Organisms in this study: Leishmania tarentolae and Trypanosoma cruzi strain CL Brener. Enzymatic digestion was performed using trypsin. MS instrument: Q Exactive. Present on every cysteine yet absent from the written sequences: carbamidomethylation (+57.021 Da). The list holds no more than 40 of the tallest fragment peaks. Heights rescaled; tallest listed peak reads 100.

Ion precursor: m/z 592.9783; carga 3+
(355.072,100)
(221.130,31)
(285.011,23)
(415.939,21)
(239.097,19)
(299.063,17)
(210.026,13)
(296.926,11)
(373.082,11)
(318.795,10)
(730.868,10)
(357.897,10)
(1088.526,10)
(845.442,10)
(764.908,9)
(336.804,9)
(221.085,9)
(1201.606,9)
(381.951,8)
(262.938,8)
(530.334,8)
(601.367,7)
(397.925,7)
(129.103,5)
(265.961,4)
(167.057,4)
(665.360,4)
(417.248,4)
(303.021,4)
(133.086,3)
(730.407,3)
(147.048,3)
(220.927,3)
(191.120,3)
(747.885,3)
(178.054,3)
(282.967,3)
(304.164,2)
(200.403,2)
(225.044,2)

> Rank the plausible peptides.
TFAQKLNEDEALLER [99%]

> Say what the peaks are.
221.130,a2
1088.526,y9
845.442,y7
764.908,y13(2+)
1201.606,y10
530.334,y4
601.367,y5
665.360,y11(2+)
417.248,y3
730.407,y6
304.164,y2

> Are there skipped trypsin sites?
1 left uncut: after K5.